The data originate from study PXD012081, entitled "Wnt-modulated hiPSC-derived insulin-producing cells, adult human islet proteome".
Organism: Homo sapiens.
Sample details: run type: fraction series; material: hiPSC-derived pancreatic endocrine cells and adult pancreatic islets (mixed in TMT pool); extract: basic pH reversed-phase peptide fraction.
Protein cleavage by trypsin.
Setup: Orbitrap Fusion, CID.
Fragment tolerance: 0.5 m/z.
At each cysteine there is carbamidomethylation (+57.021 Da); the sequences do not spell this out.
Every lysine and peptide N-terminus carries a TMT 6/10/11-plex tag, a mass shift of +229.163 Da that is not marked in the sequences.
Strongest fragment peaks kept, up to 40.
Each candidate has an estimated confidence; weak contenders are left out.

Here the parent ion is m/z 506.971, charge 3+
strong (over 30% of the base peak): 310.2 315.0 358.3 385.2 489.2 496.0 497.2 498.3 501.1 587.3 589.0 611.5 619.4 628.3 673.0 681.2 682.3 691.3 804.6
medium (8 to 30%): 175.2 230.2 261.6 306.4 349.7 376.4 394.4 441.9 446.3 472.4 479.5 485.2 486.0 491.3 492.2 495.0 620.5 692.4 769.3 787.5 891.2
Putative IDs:
1. SQAALSLPHLPR [more likely than not, 75%]
2. IFSGGLSPSLRR [less likely, 10%]
Matched peaks (top candidate):
y1 175.2
y3 385.2
y4²⁺ 261.6
y5 619.4
y5²⁺ 310.2
b4 587.3
b6 787.5
b6²⁺ 394.4
b11²⁺ 673.0
b7-H2O²⁺ 441.9
prec-H2O³⁺ 501.1
y5 iso1 620.5